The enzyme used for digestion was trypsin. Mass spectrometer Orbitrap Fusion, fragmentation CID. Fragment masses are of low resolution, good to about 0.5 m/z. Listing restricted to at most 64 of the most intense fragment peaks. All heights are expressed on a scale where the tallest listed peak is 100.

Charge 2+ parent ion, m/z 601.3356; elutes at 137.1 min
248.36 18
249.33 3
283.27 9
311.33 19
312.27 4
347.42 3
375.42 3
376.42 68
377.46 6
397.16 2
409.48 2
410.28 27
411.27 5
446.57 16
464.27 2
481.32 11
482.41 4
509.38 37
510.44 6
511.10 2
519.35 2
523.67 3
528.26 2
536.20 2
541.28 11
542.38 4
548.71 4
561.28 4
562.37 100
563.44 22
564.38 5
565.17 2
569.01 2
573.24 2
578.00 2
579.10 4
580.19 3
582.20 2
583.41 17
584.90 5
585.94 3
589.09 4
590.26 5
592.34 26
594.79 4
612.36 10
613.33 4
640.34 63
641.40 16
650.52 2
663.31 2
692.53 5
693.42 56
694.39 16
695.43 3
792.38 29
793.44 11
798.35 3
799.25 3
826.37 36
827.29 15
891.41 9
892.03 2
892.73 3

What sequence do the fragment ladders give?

For precursor m/z 601.3356 and charge 2+: neutral mass 1200.657 Da.

y ions in order from the C-terminus, measured from water plus a proton (19.018):
y1 376.42: +357.40 = K(+229.16)
y2 562.37: +185.95 = W
y3 693.42: +131.05 = M
y4 792.38: +98.96 = V
y5 891.41: +99.03 = V
The last y ion falls 310.25 short of MH+, which corresponds to tentatively F + Y, or M(+15.99) + Y, order unknown

Series: b; read from: N-terminus; start: a proton (1.007):
b2 311.33: +310.32 = tentatively F + Y, or M(+15.99) + Y, order unknown
b3 410.28: +98.95 = V
b4 509.38: +99.10 = V
b5 640.34: +130.96 = M
b6 826.37: +186.03 = W
MH+ - H2O - last b ion: 357.28 = K(+229.16)

So far the sequence reads [gap 310.32]VVMWK[TMT6plex], with masses in place of the unread parts.

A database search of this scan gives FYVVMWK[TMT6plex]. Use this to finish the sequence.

310.32 Da is FY, whose residues add up to 310.132.
Peptide mass: 1200.657 Da (calculated).

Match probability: 99%
Peak assignments: 376.42 -> y1; 562.37 -> y2; 693.42 -> y3; 792.38 -> y4; 891.41 -> y5; 446.57 -> y5++; 311.33 -> b2; 410.28 -> b3; 509.38 -> b4; 640.34 -> b5; 826.37 -> b6; 283.27 -> a2; 481.32 -> a4; 612.36 -> a5; 592.34 -> precursor-H2O++; 377.46 -> y1 isotope; 411.27 -> b3 isotope; 510.44 -> b4 isotope; 563.44 -> y2 isotope; 641.40 -> b5 isotope; 694.39 -> y3 isotope; 793.44 -> y4 isotope; 827.29 -> b6 isotope